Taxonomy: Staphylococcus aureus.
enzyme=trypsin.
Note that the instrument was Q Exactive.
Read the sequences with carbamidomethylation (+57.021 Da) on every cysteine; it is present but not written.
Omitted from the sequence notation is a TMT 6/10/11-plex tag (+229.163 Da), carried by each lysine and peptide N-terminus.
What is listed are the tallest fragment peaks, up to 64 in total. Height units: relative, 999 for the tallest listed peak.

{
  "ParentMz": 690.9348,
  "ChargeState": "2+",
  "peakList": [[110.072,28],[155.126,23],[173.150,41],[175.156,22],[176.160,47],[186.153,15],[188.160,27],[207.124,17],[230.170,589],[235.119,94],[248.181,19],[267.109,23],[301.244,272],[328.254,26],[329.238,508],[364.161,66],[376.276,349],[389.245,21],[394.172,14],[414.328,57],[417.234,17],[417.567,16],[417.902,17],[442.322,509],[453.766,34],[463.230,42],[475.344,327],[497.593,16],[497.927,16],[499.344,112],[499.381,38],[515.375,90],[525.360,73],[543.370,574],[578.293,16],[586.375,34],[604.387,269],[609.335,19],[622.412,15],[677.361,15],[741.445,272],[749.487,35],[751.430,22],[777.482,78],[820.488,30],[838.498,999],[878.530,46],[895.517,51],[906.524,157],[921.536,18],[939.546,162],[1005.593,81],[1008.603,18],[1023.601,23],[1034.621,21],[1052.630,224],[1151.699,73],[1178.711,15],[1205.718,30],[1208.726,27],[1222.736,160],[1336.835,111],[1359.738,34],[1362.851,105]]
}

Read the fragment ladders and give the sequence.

With a charge of 2+, the precursor at m/z 690.9348 amounts to 1379.855 Da as a neutral molecule.

Starting from water plus a proton (19.018), the y series reads from the C-terminus:
y1 376.276: +357.258 = K(+229.16)
y2 475.344: +99.068 = V
y3 604.387: +129.043 = E
y4 741.445: +137.058 = H
y5 838.498: +97.053 = P
y6 939.546: +101.048 = T
y7 1052.630: +113.084 = L/I
Step from the final y ion to the whole peptide (MH+): 328.23 = V with the terminal +229.16

b ions, from the N-terminus, starting at a proton (1.007):
b1 329.238: +328.231 = V with the terminal +229.16
b2 442.322: +113.084 = L/I
b3 543.370: +101.048 = T
b5 777.482: +234.112 = a gap that could be A + Y, or F + S, or H + P
b6 906.524: +129.042 = E
b7 1005.593: +99.069 = V
Last b ion to whole peptide (MH+, less water): 357.26 = K(+229.16)

The matching peptide is VLTPHEVK; 1379.854 Da is its calculated mass. Note that the steps do not separate L from I.

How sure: 0.99
Explained peaks: {"110.072": "imm(H)", "207.124": "internal PH-CO", "230.170": "whole tag", "235.119": "internal PH", "267.109": "internal HE", "301.244": "a1", "329.238": "b1", "364.161": "internal PHE", "376.276": "y1", "389.245": "b5 2+", "414.328": "a2", "442.322": "b2", "453.766": "b6 2+", "463.230": "internal PHEV", "475.344": "y2", "515.375": "a3", "525.360": "b3-H2O", "543.370": "b3", "586.375": "y3-H2O", "604.387": "y3", "622.412": "b4-H2O", "741.445": "y4", "749.487": "a5", "777.482": "b5", "820.488": "y5-H2O", "838.498": "y5", "878.530": "a6", "906.524": "b6", "921.536": "y6-H2O", "939.546": "y6", "1005.593": "b7", "1034.621": "y7-H2O", "1052.630": "y7"}